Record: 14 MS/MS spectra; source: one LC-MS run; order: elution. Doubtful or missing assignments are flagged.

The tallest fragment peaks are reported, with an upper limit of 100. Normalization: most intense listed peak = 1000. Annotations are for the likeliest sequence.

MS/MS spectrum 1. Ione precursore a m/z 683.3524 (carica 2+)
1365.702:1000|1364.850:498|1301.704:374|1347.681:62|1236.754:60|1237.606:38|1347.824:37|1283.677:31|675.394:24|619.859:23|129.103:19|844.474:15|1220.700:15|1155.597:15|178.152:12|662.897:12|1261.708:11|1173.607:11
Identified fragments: 844.474 = b7 | 129.103 = y1-H2O | 1155.597 = b11-CH4SO | 1365.702 = prec
Best candidate: RVISMEKGGNM(ox)K - tentative, 50%; or RVISM(ox)EKGGNMK - speculative, 5%

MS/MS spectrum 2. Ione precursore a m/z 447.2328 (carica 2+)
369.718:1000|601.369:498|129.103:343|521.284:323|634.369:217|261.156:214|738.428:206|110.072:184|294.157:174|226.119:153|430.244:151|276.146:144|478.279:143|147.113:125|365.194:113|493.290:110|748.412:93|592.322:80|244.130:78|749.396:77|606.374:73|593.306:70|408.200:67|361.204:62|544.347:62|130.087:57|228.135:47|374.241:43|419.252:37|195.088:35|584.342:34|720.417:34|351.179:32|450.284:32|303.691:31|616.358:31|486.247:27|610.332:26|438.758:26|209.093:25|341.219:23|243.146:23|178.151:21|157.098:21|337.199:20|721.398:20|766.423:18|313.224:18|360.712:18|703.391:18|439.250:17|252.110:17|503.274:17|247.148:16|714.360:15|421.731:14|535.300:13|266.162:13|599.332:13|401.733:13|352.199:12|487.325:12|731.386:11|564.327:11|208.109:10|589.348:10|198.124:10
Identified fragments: no ion series assigned
Best candidate: unassigned
Seems to contain ions of: GVHGGLINK (2+), giving 147.113 = y1 | 157.098 = b2 | 261.156 = y2 | 294.157 = b3 | 351.179 = b4 | 374.241 = y3 | 408.200 = b5 | 487.325 = y4 | 521.284 = b6 | 544.347 = y5 | 601.369 = y6 | 634.369 = b7 | 738.428 = y7 | 748.412 = b8

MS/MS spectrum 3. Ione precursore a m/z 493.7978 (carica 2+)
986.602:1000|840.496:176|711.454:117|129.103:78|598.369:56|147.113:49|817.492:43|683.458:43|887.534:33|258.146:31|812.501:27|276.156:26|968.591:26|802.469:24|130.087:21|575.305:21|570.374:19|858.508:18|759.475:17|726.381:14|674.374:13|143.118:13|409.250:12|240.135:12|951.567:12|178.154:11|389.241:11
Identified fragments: no ion series assigned
Best candidate: not identified

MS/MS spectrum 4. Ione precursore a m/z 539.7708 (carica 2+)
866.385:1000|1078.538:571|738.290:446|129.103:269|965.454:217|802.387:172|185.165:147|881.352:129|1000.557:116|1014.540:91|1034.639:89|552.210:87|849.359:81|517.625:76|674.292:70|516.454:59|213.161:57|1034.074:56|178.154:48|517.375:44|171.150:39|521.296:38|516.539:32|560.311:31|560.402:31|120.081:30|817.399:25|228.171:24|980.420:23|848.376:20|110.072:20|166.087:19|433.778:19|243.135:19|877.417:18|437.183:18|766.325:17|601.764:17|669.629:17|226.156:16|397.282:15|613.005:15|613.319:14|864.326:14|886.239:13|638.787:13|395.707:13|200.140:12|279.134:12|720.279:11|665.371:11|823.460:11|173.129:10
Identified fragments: 437.183 = y3 | 552.210 = y4 | 738.290 = y5 | 866.385 = y6 | 965.454 = y7 | 213.161 = b2 | 674.292 = y5-CH4SO | 720.279 = y5-H2O | 802.387 = y6-CH4SO | 848.376 = y6-H2O | 849.359 = y6-NH3 | 185.165 = a2 | 1078.538 = prec | 228.171 = VK internal
Best candidate: IVKWDRDM(ox) - firm, 98%

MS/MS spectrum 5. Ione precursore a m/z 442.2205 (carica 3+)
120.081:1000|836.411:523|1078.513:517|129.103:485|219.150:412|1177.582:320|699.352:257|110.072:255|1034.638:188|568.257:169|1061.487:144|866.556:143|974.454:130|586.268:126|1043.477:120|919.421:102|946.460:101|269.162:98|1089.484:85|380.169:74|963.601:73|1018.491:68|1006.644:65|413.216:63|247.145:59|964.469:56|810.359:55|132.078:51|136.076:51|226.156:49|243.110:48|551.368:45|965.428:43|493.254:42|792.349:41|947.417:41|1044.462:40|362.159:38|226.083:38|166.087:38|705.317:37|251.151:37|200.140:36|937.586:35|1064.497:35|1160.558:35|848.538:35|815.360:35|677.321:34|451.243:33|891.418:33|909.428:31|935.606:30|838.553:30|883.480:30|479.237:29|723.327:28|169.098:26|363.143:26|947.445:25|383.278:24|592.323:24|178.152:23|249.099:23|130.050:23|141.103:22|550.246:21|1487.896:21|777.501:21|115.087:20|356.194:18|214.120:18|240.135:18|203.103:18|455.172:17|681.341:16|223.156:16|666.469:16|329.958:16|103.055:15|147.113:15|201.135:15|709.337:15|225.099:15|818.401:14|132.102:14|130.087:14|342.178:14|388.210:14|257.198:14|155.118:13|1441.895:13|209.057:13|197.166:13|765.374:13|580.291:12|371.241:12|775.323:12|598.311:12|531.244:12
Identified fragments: no ion series assigned
Best candidate: unassigned

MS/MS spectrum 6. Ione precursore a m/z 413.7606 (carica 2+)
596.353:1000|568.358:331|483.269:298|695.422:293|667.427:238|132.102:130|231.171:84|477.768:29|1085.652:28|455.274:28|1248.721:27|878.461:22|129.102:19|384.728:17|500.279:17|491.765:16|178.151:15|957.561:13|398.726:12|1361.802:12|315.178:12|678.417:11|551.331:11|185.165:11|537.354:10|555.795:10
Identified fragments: 132.102 = y1 | 231.171 = y2 | 315.178 = b3 | 483.269 = b5 | 596.353 = b6 | 695.422 = b7 | 455.274 = a5 | 568.358 = a6 | 667.427 = a7
Best candidate: RTGPALVL - good, 85%

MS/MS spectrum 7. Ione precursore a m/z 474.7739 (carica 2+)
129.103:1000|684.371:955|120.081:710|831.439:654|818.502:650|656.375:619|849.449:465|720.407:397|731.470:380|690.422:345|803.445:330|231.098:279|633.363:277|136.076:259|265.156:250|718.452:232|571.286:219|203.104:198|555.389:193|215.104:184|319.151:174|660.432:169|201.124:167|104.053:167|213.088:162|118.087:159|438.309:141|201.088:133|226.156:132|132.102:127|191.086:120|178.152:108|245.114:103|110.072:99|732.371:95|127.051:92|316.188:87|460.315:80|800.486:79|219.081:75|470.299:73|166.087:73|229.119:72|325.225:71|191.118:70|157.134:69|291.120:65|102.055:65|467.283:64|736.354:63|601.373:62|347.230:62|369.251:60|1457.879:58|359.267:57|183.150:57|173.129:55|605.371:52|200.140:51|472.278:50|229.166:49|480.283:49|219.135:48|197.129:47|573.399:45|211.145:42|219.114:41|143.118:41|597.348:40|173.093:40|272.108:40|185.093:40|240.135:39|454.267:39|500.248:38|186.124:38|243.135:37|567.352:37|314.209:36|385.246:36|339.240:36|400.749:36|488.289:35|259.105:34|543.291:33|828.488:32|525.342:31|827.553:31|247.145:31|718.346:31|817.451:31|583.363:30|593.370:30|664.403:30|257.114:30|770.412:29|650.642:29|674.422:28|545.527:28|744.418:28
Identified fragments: 132.102 = y1 | 219.135 = y2 | 316.188 = y3 | 201.124 = b2 | 314.209 = b3 | 385.246 = b4 | 633.363 = b6 | 817.451 = b8 | 173.129 = a2 | 605.371 = a6 | 120.081 = F immonium
Best candidate: TVLATFPSI - good, 85%

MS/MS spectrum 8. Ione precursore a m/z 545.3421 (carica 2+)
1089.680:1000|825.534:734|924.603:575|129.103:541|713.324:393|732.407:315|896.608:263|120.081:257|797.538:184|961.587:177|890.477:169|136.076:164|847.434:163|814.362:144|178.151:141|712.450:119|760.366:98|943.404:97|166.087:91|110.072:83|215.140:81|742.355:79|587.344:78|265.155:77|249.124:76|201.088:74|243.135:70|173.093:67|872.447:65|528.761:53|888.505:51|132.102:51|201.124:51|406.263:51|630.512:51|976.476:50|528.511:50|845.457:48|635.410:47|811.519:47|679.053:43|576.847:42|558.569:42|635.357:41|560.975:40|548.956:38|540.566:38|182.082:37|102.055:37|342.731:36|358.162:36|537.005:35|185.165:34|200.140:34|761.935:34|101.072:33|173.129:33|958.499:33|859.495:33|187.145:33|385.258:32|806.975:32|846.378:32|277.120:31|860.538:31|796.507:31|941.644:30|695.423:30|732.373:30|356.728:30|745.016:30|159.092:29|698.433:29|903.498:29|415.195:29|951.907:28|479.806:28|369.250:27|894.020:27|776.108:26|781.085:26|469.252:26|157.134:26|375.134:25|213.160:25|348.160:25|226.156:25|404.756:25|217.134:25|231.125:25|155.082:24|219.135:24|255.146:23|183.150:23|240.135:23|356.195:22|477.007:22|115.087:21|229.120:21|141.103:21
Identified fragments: 166.087 = y1 | 265.155 = y2 | 860.538 = y7 | 961.587 = y8 | 712.450 = b6 | 356.728 = b6++ | 825.534 = b7 | 924.603 = b8 | 695.423 = b6-NH3 | 404.756 = b7-NH3++ | 797.538 = a7 | 896.608 = a8 | 1089.680 = prec | 120.081 = F immonium
Best candidate: KTNRVLLVF - good, 85%

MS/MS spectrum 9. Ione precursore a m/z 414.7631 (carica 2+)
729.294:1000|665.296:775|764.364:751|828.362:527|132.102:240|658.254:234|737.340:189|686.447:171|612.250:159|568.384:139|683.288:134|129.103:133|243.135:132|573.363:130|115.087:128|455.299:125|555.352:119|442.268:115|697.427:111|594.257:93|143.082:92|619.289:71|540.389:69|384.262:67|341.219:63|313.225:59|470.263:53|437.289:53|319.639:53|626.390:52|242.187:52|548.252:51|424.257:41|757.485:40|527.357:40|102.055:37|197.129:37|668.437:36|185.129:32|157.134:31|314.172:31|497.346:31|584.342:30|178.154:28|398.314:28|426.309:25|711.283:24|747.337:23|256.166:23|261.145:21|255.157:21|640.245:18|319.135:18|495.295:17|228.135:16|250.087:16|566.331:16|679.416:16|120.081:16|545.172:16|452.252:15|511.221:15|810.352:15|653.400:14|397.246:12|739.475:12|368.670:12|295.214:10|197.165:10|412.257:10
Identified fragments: 132.102 = y1 | 261.145 = y2 | 573.363 = y5 | 686.447 = y6 | 757.485 = y7 | 143.082 = b2 | 256.166 = b3 | 384.262 = b4 | 455.299 = b5 | 568.384 = b6 | 697.427 = b7 | 243.135 = y2-H2O | 555.352 = y5-H2O | 668.437 = y6-H2O | 739.475 = y7-H2O | 437.289 = b5-H2O | 679.416 = b7-H2O | 115.087 = a2 | 540.389 = a6 | 313.225 = AIK internal | 314.172 = ALE internal | 426.309 = IKAL internal | 442.268 = KALE internal | 102.055 = E immonium
Best candidate: AAIKALEL - firm, 98%

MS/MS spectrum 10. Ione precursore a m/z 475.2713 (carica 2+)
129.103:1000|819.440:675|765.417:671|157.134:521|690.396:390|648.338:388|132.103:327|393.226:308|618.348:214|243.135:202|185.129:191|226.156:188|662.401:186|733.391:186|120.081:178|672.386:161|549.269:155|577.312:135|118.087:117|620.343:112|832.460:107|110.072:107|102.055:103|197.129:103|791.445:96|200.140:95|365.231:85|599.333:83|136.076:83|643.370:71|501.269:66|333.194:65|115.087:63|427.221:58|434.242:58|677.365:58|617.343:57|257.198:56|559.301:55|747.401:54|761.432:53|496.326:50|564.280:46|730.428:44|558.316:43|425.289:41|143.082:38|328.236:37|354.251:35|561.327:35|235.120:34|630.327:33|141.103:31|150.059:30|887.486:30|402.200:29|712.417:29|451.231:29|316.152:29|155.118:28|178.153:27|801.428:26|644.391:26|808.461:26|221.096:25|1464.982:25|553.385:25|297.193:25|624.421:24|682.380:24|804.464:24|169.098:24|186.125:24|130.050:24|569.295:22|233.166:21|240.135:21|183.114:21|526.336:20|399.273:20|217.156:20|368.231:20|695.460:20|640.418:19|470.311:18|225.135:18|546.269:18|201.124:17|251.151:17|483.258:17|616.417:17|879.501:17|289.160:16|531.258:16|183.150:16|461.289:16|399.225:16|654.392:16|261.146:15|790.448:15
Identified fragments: 118.087 = y1 | 217.156 = y2 | 561.327 = y5 | 618.348 = y6 | 765.417 = y7 | 185.129 = b2 | 733.391 = b7 | 832.460 = b8 | 747.401 = y7-H2O | 157.134 = a2 | 804.464 = a8 | 316.152 = TDV internal | 333.194 = FGK internal | 402.200 = GKTD internal | 434.242 = FGKT internal | 120.081 = F immonium
Best candidate: ALFGKTDVV - good, 85%

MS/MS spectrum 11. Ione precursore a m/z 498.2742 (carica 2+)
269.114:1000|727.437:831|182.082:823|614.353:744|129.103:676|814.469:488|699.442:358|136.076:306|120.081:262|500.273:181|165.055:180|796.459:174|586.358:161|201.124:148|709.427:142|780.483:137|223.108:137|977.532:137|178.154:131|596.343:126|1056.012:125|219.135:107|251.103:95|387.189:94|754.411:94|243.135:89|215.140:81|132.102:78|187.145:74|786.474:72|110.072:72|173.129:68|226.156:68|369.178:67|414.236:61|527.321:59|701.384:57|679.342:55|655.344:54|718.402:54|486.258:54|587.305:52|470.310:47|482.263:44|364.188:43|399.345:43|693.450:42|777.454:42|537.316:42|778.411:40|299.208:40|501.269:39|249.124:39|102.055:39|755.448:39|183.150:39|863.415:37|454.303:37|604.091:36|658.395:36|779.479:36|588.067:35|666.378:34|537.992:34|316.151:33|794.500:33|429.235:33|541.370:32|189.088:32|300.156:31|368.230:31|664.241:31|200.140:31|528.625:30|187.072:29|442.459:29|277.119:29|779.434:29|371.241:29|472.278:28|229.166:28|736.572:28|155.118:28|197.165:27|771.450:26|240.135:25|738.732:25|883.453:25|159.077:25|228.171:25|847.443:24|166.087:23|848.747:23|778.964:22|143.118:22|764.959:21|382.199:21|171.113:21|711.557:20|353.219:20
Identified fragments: 182.082 = y1 | 269.114 = y2 | 382.199 = y3 | 228.171 = b2 | 299.208 = b3 | 414.236 = b4 | 501.269 = b5 | 614.353 = b6 | 727.437 = b7 | 814.469 = b8 | 251.103 = y2-H2O | 364.188 = y3-H2O | 596.343 = b6-H2O | 709.427 = b7-H2O | 796.459 = b8-H2O | 586.358 = a6 | 699.442 = a7 | 786.474 = a8 | 143.118 = VA-CO internal | 159.077 = AD-CO internal | 171.113 = VA internal | 173.129 = SL-CO internal | 187.072 = AD internal | 201.124 = SL internal | 316.151 = DSL internal | 387.189 = ADSL internal | 429.235 = DSLL internal | 136.076 = Y immonium
Best candidate: KVADSLLSY - firm, 98%

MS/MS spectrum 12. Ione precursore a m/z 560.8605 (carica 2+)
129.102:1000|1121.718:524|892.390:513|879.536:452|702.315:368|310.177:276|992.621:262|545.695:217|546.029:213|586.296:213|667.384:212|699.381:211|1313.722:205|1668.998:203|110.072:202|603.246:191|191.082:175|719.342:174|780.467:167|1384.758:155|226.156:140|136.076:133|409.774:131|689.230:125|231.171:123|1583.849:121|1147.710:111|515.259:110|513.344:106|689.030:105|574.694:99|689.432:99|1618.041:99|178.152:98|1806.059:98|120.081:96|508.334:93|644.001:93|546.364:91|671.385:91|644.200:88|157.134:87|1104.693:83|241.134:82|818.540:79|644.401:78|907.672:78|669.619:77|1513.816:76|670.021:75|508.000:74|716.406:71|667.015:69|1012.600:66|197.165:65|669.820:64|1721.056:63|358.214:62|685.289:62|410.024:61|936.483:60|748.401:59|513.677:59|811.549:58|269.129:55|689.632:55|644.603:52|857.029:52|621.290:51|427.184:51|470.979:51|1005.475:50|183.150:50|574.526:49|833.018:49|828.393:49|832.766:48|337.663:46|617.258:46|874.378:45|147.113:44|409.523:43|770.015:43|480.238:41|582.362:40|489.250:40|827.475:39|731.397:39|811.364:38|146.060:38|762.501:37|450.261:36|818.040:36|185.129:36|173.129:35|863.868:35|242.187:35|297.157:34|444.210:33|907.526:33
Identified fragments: no ion series assigned
Best candidate: no reliable match

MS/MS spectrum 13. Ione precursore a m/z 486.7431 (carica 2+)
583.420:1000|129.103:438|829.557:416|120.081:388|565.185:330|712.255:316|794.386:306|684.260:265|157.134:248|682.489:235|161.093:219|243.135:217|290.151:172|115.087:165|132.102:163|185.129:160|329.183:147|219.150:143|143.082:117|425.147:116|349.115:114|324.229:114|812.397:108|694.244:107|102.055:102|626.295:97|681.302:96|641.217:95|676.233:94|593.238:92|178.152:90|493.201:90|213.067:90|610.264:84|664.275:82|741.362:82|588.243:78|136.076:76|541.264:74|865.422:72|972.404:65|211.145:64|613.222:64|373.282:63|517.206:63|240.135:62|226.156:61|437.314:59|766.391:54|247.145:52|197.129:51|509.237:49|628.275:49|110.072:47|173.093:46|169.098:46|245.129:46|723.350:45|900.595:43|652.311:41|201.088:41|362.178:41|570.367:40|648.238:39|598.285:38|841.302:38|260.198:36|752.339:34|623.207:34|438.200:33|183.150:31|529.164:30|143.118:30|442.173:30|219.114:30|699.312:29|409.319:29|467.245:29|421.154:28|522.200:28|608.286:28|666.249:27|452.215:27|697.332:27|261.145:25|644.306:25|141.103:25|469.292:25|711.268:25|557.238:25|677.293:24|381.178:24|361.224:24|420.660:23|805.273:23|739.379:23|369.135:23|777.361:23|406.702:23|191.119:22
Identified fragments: no ion series assigned
Best candidate: no reliable match

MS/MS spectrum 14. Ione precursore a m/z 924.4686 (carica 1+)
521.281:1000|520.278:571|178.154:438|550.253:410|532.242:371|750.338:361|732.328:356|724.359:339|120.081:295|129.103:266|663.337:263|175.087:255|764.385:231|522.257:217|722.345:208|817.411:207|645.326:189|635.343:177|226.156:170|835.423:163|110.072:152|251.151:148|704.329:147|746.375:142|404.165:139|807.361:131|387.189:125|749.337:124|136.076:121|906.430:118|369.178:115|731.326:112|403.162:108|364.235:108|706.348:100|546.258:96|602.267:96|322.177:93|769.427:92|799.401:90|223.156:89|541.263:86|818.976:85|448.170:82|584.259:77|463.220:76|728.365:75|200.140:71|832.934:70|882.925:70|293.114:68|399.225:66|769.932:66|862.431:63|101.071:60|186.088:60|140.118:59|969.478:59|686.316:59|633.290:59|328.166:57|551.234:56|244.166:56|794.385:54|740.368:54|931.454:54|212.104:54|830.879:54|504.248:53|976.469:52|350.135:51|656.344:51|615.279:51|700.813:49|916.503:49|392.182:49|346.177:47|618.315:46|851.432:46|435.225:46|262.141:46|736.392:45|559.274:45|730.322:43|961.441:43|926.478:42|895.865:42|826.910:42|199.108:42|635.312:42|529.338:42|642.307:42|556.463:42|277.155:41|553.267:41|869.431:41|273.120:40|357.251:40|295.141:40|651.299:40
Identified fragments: 262.141 = y3 | 724.359 = y7 | 387.189 = b4 | 550.253 = b5 | 663.337 = b6 | 764.385 = b7 | 835.423 = b8 | 520.278 = y5-H2O | 635.312 = y6-H2O | 706.348 = y7-H2O | 369.178 = b4-H2O | 532.242 = b5-H2O | 645.326 = b6-H2O | 746.375 = b7-H2O | 817.411 = b8-H2O | 244.166 = a3 | 522.257 = a5 | 635.343 = a6 | 736.392 = a7 | 350.135 = ADY internal | 392.182 = DYI internal | 463.220 = LADY internal | 136.076 = Y immonium
Best candidate: SLADYITAA - good, 95%

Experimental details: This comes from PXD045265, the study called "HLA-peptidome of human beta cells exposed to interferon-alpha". The sample is from Homo sapiens. The peptides were measured without protease digestion. Instrument for these spectra: Q Exactive HF.